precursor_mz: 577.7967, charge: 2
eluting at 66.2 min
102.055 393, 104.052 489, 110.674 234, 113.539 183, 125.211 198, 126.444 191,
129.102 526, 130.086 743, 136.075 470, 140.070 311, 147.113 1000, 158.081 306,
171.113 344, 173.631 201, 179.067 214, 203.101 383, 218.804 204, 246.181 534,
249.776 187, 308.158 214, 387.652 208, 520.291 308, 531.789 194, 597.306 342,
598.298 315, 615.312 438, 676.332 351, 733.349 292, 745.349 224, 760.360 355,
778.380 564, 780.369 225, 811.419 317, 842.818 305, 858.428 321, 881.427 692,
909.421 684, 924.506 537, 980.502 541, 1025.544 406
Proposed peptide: ETLDRYMVK [90%] / ETLRDYMVK [10%]
Two adjacent residues could be the other way round.
PTMs: none | Formula: C50H83N13O16S | Precursor error: -1.1 ppm | Matched intensity: 61% | Backbone bonds with an ion: 7 of 8 | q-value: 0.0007 | Protein's organism: Homo sapiens
Annotated peaks (top candidate):
y1 147.113
y2 246.181
y6 811.419
y7 924.506
y8 1025.544
b5 615.312
b5(2+) 308.158
b6 778.380
b7 909.421
y1-H2O 129.102
y1-NH3 130.086
b5-H2O 597.306
b6-H2O 760.360
a1 102.055
a2 203.101
a7 881.427
imm M 104.052
imm Y 136.075

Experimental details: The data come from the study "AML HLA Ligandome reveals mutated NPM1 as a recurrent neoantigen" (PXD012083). The sample comes from Homo sapiens. The sample: material: peripheral blood mononuclear cells; clinical group: acute myeloid leukemia; extract: HLA-bound peptides (immunoprecipitation). Protease digestion: not performed. Peptides were fragmented with HCD.